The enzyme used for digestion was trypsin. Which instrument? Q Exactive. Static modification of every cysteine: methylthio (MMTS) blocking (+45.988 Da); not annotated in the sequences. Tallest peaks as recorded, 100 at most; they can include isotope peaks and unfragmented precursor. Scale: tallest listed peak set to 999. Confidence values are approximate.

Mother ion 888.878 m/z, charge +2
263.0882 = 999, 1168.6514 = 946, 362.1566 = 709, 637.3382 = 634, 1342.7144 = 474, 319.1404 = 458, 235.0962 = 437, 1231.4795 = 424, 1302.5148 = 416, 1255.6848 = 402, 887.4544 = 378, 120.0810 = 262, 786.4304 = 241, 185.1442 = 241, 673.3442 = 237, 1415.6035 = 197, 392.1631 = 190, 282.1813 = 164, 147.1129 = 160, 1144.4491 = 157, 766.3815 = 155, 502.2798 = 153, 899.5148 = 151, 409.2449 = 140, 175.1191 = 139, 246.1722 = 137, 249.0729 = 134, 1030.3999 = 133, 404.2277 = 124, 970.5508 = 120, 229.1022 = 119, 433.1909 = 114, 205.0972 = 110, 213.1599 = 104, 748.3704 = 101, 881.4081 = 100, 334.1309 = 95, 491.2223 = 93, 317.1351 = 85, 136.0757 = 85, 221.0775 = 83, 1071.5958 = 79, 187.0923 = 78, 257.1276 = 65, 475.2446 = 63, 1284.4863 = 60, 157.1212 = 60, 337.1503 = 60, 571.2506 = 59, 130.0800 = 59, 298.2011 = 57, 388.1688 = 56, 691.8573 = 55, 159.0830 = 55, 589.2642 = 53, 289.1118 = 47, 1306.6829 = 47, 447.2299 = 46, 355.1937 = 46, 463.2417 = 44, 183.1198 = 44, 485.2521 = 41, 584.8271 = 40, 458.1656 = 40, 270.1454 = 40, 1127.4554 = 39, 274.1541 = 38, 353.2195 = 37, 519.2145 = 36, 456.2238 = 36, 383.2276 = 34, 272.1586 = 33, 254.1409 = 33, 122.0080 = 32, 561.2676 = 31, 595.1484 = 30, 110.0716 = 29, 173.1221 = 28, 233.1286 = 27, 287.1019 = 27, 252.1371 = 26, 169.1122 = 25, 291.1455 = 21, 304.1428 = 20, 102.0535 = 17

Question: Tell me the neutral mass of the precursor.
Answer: 1775.741 Da, from (m/z − 1.00728) × 2.

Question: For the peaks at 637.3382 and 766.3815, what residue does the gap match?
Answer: A residue mass of 129.0426, that of glutamate (E), matches the observed gap of 129.0433.

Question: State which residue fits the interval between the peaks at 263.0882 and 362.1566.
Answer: Between the peaks lies a gap of 99.0684, matching valine (V), for which the residue mass is 99.0684.

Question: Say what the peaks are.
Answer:
immonium E 102.0535
immonium Y 136.0757
y1 147.1129
int. VL 213.1599
int. CV-28 221.0775
int. PM 229.1022
a2 235.0962
int. CV 249.0729
b2 263.0882
int. LAS 272.1586
b3 362.1566
int. PMY 392.1631
y3 409.2449
int. CVLA 433.1909
b4 475.2446
y5 637.3382
y6-18 748.3704
y6 766.3815
y7 881.4081
y8 1030.3999
y9 1144.4491
y10 1231.4795
y11 1302.5148
y12 1415.6035

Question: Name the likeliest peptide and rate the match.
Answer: LCVLASNCDEPMYVK
Match confidence: firm, 99%
Next best: -